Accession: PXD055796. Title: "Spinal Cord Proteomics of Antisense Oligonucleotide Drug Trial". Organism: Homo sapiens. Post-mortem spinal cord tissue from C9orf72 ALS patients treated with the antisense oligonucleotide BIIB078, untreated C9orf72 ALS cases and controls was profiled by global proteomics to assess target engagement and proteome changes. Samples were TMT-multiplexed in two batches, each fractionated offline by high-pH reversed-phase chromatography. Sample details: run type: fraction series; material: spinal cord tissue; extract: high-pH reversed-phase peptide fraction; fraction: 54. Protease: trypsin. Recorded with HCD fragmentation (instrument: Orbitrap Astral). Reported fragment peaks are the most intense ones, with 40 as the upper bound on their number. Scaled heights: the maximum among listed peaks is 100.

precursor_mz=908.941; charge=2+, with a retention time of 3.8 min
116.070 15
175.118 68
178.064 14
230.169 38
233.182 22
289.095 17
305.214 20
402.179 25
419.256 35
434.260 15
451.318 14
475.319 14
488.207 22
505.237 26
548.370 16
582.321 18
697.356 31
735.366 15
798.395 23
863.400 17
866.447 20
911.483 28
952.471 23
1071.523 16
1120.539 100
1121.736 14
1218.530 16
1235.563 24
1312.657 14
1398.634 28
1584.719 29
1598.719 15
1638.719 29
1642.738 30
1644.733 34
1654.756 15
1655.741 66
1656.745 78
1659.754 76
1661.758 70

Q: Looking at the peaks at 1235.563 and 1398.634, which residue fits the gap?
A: The gap comes to 163.071. The residue that fits is tyrosine (Y), residue mass 163.063.

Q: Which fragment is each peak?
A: {"y1": 175.118, "y4": 505.237, "y9": 1120.539, "y10": 1235.563, "y11": 1398.634, "b1": 419.256, "b2": 582.321, "b3": 697.356, "b4": 798.395, "b5": 911.483, "b6": 1071.523, "b8": 1312.657, "y4-NH3": 488.207, "y10-NH3": 1218.530, "int C(cam)Q": 289.095, "int IC(cam)Q": 402.179, "intact tag": 305.214}

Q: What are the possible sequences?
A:
- (tmtpro)-NYDTIC(cam)QINSER [0.99]

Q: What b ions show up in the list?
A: b1, b2, b3, b4, b5, b6 and b8.

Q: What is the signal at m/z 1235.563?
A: You are looking at y10 at m/z 1235.563, which corresponds to the last 10 residues (DTICQINSER), charge 1+.

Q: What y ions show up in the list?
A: y1, y4, y9, y10 and y11.